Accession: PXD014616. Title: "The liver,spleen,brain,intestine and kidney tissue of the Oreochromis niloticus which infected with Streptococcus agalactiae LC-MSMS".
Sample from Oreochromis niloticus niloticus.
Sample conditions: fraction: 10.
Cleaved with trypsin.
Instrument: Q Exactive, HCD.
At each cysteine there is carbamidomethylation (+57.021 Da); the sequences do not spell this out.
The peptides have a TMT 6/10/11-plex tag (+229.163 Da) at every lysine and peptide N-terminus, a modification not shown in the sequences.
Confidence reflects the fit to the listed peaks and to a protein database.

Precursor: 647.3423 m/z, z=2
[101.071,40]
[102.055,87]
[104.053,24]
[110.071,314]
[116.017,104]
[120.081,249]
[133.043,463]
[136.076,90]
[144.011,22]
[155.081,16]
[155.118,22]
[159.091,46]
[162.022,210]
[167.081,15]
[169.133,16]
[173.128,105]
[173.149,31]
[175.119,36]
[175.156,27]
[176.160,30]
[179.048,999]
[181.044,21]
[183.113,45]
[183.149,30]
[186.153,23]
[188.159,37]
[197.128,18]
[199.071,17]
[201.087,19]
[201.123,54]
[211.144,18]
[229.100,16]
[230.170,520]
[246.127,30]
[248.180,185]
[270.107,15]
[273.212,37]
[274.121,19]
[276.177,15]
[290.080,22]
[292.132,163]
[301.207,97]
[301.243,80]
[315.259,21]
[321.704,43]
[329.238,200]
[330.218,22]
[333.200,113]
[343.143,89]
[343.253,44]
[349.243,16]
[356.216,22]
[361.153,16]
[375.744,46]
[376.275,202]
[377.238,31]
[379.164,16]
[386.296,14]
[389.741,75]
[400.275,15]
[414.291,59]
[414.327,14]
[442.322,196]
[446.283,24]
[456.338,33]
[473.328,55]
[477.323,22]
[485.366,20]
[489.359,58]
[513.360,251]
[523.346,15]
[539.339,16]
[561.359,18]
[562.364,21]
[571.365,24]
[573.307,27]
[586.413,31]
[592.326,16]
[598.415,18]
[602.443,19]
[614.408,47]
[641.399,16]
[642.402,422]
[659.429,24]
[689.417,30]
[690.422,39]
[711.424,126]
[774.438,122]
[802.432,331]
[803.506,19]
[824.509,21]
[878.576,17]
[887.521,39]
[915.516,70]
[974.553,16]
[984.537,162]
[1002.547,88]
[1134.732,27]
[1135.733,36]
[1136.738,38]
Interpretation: VLAECISLC
Assignment confidence: almost certain
PTMs: only the fixed ones; Elemental formula: C52[13C]4H97N12[15N]O17S2; Error: +2.2 ppm; Backbone bonds with an ion: 8 of 8; From protein: Hemoglobin subunit epsilon 1 (HBE1, A0A669B8U4); Position in protein: 166-174; Species: Oreochromis niloticus; Cleavage: one end was not made by the enzyme; Stretches of unproven order: none
Ions assigned:
179.05  y1
292.13  y2
379.16  y3
329.24  b1
442.32  b2
513.36  b3
642.40  b4
802.43  b5
915.52  b6
1002.55  b7
274.12  y2-18
361.15  y3-18
984.54  b7-18
301.24  a1
414.33  a2
485.37  a3
614.41  a4
774.44  a5
887.52  a6
974.55  a7
102.06  immonium E
133.04  immonium C(cam)
230.17  intact tag